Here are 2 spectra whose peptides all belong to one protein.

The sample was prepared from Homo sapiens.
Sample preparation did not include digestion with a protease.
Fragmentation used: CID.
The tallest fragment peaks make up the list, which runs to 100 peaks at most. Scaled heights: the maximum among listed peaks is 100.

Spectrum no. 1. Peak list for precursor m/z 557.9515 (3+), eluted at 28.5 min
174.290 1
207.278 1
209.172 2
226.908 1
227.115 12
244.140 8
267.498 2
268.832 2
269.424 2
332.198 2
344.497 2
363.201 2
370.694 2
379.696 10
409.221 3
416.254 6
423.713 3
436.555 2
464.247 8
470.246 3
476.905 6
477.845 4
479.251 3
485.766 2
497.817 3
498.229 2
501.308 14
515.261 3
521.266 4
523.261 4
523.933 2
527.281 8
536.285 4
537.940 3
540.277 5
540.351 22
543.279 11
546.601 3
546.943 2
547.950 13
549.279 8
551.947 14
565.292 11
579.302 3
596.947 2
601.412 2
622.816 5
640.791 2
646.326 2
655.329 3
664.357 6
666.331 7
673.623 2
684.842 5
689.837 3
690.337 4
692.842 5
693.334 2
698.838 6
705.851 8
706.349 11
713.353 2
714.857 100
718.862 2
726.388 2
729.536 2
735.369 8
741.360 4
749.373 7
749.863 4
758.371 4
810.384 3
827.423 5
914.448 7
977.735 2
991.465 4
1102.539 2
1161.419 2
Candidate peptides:
* SRPSSSRSYVTTSTR [confident, 99%]
Matched peaks:
* 227.115 = b2-NH3
* 244.140 = b2
* 363.201 = y3
* 370.694 = b7-H2O 2+
* 379.696 = b7 2+
* 464.247 = y4
* 476.905 = y13 3+
* 498.229 = b5-NH3
* 515.261 = b5
* 551.947 = parent-H2O 3+
* 565.292 = y5
* 579.302 = y10 2+
* 622.816 = y11 2+
* 646.326 = b12-H2O 2+
* 655.329 = b12 2+
* 664.357 = y6
* 666.331 = y12 2+
* 689.837 = b13-H2O 2+
* 690.337 = b13-NH3 2+
* 698.838 = b13 2+
* 705.851 = y13-H2O 2+
* 706.349 = y13-NH3 2+
* 714.857 = y13 2+
* 741.360 = b7-NH3
* 749.373 = b14 2+
* 810.384 = y7-NH3
* 827.423 = y7
* 914.448 = y8
* 991.465 = b9-NH3

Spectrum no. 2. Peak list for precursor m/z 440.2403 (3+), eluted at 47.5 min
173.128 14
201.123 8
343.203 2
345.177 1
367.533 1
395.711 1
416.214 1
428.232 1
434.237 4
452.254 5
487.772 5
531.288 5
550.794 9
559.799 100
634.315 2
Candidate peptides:
* SLGSALRPSTSRS [confident, 99%]
Matched peaks:
* 173.128 = a2
* 201.123 = b2
* 343.203 = b7 2+
* 345.177 = b4
* 395.711 = y7 2+
* 416.214 = b5
* 434.237 = parent-H2O 3+
* 452.254 = y8 2+
* 487.772 = y9 2+
* 531.288 = y10 2+
* 550.794 = y11-H2O 2+
* 559.799 = y11 2+
* 634.315 = y6

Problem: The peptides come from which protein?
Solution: Vimentin (VIM, P08670).

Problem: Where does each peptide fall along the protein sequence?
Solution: SRPSSSRSYVTTSTR (22-36), SLGSALRPSTSRS (39-51).

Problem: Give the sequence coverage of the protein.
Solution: Sequence coverage is 6% (28 of 466 residues).